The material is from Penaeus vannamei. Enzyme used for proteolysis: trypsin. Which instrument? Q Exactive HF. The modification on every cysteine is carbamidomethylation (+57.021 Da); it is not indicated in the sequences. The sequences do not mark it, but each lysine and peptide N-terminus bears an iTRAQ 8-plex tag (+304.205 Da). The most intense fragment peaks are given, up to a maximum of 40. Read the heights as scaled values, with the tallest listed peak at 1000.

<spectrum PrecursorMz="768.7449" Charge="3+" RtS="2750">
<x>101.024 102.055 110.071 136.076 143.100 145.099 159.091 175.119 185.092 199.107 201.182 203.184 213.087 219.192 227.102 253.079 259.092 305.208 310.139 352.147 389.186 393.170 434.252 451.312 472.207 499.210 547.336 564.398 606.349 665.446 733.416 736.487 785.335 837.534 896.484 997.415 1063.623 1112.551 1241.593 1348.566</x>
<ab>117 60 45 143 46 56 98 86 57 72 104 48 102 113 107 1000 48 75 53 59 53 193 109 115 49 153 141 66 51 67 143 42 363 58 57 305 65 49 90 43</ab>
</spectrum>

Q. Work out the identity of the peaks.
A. 564.398 (y_2), 665.446 (y_3), 736.487 (y_4), 837.534 (y_5), 1063.623 (y_7), 434.252 (b_1), 547.336 (b_2), 733.416 (b_3), 896.484 (b_4), 1112.551 (b_6), 1241.593 (b_7), 102.055 (Imm-E), 136.076 (Imm-Y), 159.091 (Imm-W)

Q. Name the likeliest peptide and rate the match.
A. ELWYSEEPETATKL 99%

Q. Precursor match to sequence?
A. Error in ppm: -0.8 (calculated m/z 768.7455).

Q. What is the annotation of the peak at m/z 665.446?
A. The peak at m/z 665.446 is the ion y_3, which here means the last 3 residues (TKL), charge 1+.

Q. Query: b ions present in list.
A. b1, b2, b3, b4, b6 and b7.

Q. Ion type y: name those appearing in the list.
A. y2, y3, y4, y5 and y7.